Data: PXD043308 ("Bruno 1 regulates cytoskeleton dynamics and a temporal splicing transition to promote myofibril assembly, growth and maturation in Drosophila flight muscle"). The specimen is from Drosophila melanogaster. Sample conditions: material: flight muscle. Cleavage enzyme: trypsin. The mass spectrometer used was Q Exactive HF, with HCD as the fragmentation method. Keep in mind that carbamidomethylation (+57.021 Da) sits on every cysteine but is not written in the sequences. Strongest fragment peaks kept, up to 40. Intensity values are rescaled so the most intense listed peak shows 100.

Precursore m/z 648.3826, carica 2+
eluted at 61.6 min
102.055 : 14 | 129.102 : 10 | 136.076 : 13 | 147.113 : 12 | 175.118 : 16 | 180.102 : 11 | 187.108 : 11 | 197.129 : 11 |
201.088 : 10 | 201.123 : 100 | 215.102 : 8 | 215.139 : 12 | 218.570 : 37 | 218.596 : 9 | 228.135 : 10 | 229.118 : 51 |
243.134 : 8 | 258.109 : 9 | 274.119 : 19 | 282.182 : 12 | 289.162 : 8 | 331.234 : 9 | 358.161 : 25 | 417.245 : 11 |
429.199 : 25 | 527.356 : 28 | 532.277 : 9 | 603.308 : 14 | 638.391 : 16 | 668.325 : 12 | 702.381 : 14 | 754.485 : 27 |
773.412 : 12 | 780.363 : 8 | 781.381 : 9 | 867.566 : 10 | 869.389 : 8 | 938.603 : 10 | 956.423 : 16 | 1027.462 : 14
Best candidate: DLEAIVQPVIAK
Probability correct: 99%
Runners-up: none close
Intensity explained: 58%
Cleavages seen: 7 of 11
From protein: Endoplasmic reticulum chaperone BiP (Hsc70-3, P29844)
Residues: 622-633
Taxon: Drosophila melanogaster
Neutral mass: 1294.751 Da
Stretches of unproven order: D1-L2, V6-Q7, P8-V9, I10-A11
Peak assignments:
102.055 : 14 imm E | 129.102 : 10 y1-H2O | 136.076 : 13 unknown | 147.113 : 12 y1 | 175.118 : 16 unknown | 180.102 : 11 unknown | 187.108 : 11 unknown | 197.129 : 11 int(PV) |
201.088 : 10 int(EA) | 201.123 : 100 a2 | 215.102 : 8 unknown | 215.139 : 12 int(LE-CO) | 218.570 : 37 unknown | 218.596 : 9 unknown | 228.135 : 10 int(VQ) | 229.118 : 51 b2 |
243.134 : 8 int(LE) | 258.109 : 9 unknown | 274.119 : 19 unknown | 282.182 : 12 unknown | 289.162 : 8 unknown | 331.234 : 9 y3 | 358.161 : 25 b3 | 417.245 : 11 unknown |
429.199 : 25 b4 | 527.356 : 28 y5 | 532.277 : 9 unknown | 603.308 : 14 unknown | 638.391 : 16 y6-NH3 | 668.325 : 12 unknown | 702.381 : 14 unknown | 754.485 : 27 y7 |
773.412 : 12 unknown | 780.363 : 8 unknown | 781.381 : 9 unknown | 867.566 : 10 y8 | 869.389 : 8 unknown | 938.603 : 10 y9 | 956.423 : 16 unknown | 1027.462 : 14 unknown